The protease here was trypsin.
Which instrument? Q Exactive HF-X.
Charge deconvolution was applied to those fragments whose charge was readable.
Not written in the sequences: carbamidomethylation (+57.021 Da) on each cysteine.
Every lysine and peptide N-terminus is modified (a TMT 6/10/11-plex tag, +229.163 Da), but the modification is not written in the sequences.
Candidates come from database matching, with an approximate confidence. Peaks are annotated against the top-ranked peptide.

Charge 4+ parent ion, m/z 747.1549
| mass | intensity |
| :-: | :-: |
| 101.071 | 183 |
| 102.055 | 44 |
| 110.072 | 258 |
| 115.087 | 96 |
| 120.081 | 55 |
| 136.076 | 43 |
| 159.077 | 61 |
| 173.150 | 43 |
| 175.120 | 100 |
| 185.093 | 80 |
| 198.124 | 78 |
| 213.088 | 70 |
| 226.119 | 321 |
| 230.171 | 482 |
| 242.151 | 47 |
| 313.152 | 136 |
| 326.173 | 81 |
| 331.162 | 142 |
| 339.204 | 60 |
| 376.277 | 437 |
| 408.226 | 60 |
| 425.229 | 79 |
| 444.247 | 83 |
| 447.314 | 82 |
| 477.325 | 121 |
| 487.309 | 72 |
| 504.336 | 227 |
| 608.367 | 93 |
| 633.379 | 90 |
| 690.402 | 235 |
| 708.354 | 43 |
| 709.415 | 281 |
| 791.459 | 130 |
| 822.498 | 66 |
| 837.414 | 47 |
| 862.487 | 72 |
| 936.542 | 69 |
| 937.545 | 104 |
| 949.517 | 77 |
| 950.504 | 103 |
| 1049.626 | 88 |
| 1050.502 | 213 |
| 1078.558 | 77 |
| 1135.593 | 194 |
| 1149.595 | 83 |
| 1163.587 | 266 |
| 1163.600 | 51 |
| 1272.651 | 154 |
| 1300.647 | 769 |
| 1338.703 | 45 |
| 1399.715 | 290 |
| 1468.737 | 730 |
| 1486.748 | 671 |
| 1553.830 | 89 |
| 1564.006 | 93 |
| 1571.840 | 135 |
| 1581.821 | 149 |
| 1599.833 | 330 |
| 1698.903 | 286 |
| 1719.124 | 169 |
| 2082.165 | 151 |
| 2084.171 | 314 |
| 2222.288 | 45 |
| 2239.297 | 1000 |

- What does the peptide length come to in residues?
  A total of 22 residues.

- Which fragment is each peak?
  * 1300.647 = b8
* 1468.737 = b10-18
* 1486.748 = b10
* 230.171 = tag ion
* 376.277 = y1
* 1599.833 = b11
* 226.119 = internal PQ
* 1399.715 = b9
* 1698.903 = b12
* 1163.587 = b7
* 110.072 = imm. H
* 690.402 = y4
* 504.336 = y2
* 1050.502 = b6
* 1135.593 = a7
* 101.071 = imm. Q
* 1272.651 = a8
* 1581.821 = b11-18
* 1571.840 = a11
* 633.379 = y3
* 198.124 = internal PQ-28
* 949.517 = y7
* 487.309 = y2-17
* 862.487 = y6
* 159.077 = internal SA
* 339.204 = internal PQL
* 120.081 = imm. F
* 242.151 = internal QL
* 102.055 = imm. E

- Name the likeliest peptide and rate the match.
  RENFCNIHVSLVPQLSATGEQK [99%]

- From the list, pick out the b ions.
  b6, b7, b8, b9, b10, b11 and b12.

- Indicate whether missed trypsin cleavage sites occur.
  Yes; the enzyme missed 1, after R1.

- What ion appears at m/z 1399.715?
  For m/z 1399.715, the assignment is b9: the first 9 residues (RENFCNIHV), charge 1+.

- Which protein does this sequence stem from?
  CTP synthase 2 (CTPS2, Q9NRF8), residues 172 to 193.